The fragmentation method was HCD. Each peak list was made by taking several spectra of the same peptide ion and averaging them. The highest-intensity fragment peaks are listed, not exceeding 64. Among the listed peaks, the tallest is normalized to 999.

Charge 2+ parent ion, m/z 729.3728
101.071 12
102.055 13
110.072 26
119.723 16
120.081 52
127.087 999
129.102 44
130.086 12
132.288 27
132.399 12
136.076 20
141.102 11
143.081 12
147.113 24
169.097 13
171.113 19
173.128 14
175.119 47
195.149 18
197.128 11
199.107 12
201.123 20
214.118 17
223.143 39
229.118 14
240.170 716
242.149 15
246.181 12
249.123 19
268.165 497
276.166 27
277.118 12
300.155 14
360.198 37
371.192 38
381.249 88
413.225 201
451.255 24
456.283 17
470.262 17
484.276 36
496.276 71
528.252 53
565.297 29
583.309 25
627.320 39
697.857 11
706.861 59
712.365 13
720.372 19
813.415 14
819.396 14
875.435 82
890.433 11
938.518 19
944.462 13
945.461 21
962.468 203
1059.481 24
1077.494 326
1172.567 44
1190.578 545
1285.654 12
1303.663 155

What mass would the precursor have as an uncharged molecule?
The m/z less the proton mass (1.00728), all multiplied by 2, is 1456.731 Da.

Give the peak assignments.
175.119 -> y1 +R; 276.166 -> y2 +T; 413.225 -> y3 +H; 528.252 -> y4 +D; 627.320 -> y5 +V; 875.435 -> y7 +FT; 962.468 -> y8 +S; 1077.494 -> y9 +D; 1190.578 -> y10 +L; 1303.663 -> y11 +L; 268.165 -> b2 +[Carbamidomethyl]-PL; 381.249 -> b3 +L; 496.276 -> b4 +D; 583.309 -> b5 +S; 944.462 -> y8-18; 1059.481 -> y9-18; 1172.567 -> y10-18; 1285.654 -> y11-18; 565.297 -> b5-18; 712.365 -> b6-18; 813.415 -> b7-18; 127.087 -> a1; 240.170 -> a2; 720.372 -> parent-18^2; 173.128 -> internal TV-28; 201.123 -> internal TV; 229.118 -> internal LD; 249.123 -> internal FT; 110.072 -> imm H; 120.081 -> imm F

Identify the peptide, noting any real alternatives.
* [Carbamidomethyl]-PLLDSFTVDHTR	high, 99%

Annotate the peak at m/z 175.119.
The signal at m/z 175.119 is annotated y1: the last residue (R), charge 1+.

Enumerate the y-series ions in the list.
y1, y2, y3, y4, y5, y7, y8, y9, y10 and y11.

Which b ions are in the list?
b2, b3, b4 and b5.

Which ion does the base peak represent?
m/z 127.087 = a1; the first residue (P), charge 1+, minus CO.